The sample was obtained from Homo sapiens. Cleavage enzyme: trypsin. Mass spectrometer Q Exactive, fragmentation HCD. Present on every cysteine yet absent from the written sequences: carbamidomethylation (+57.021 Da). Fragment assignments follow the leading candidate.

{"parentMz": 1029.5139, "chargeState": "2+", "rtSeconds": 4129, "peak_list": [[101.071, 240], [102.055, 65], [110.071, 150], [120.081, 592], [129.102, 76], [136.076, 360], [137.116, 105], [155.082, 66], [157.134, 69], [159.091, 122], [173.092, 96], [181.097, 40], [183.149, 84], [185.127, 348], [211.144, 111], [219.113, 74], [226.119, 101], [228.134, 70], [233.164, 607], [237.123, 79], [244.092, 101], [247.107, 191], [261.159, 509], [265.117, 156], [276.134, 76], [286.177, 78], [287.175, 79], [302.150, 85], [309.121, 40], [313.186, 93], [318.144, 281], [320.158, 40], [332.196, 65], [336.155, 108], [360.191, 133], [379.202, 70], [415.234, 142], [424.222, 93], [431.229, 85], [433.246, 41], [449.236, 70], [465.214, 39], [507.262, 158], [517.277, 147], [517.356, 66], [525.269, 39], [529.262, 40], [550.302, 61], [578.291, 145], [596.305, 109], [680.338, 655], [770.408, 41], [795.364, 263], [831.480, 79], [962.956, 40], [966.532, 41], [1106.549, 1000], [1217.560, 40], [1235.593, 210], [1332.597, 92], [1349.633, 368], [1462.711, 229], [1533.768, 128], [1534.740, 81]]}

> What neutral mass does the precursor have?
Applying (m/z − 1.00728) × 2 yields 2057.013 Da.

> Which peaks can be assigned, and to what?
185.127 -> y1 +R[Label:13C(6)15N(4)], 313.186 -> y2 +Q, 517.277 -> y4 +GF, 680.338 -> y5 +Y, 795.364 -> y6 +D, 1106.549 -> y9 +PTI, 1235.593 -> y10 +E, 1349.633 -> y11 +N, 1462.711 -> y12 +L, 1533.768 -> y13 +A, 261.159 -> b2 +FI, 424.222 -> b3 +Y, 525.269 -> b4 +T, 596.305 -> b5 +A, 1332.597 -> y11-NH3, 507.262 -> b4-H2O, 578.291 -> b5-H2O, 233.164 -> a2, 155.082 -> internal-TA-H2O, 173.092 -> internal-TA, 228.134 -> internal-LN, 237.123 -> internal-YT-CO, 244.092 -> internal-NE, 247.107 -> internal-YT-H2O, 265.117 -> internal-YT, 276.134 -> internal-FQ, 286.177 -> internal-TAL, 318.144 -> internal-YTA-H2O, 336.155 -> internal-YTA, 449.236 -> internal-IYTA, 101.071 -> imm. Q, 102.055 -> imm. E, 120.081 -> imm. F, 136.076 -> imm. Y

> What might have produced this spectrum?
FIYTALNEPTIDYGFQR[Label:13C(6)15N(4)], confident, 99%

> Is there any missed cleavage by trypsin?
Zero.

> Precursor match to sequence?
Error in ppm: -0.1 (calculated m/z 1029.5140).